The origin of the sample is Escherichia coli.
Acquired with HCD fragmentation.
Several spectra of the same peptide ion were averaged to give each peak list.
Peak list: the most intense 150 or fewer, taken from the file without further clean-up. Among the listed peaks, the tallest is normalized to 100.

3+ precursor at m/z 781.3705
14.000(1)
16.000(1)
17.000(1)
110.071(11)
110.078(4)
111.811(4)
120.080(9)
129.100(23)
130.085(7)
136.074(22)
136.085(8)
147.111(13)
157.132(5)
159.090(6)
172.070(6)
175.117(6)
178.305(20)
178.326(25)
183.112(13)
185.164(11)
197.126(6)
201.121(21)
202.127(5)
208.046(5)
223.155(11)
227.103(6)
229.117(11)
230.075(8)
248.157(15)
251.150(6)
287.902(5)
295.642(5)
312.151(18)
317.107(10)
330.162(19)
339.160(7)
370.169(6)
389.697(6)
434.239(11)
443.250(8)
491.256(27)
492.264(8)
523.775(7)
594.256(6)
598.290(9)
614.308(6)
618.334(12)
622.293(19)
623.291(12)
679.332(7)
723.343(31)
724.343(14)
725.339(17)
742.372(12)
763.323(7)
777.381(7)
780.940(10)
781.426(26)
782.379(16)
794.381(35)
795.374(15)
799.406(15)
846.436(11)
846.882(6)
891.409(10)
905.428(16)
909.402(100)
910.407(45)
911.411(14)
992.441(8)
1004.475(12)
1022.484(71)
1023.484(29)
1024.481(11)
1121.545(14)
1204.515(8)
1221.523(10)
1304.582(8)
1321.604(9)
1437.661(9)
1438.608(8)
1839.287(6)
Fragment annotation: y1 at 147.111, y2 at 248.157, y3 at 434.239, y4 at 491.256, y5 at 622.293, y6 at 723.343, y7 at 794.381, y8 at 909.402, y9 at 1022.484, y10 at 1121.545, y13 at 1437.661, b2 at 201.121, b3 at 330.162, b4 at 443.250, b6 at 614.308, b7 at 742.372, b8 at 905.428, b11 at 1221.523, y1-H2O at 129.100, y1-NH3 at 130.085, y9-H2O at 1004.475, b2-H2O at 183.112, b3-H2O at 312.151, b7-NH3 at 725.339, b11-NH3 at 1204.515, internal-GN at 172.070, internal-LD at 229.117, internal-N[Deamidated]N at 230.075, internal-SN[Deamidated]N at 317.107, immonium Y at 136.074, immonium W at 159.090, b2+i at 202.127, y4+i at 492.264, y5+i at 623.291, y6+i at 724.343, y7+i at 795.374, y8+i at 910.407, y8+2i at 911.411, y9+i at 1023.484, y9+2i at 1024.481
ID: LSELGNQYSN[Deamidated]NVLDATMGWTK
Confidence: low, 50%
Other possibilities: LSELGNQYSNN[Deamidated]VLDATMGWTK (low, 50%)
Localization is not certain.
Organism: Escherichia coli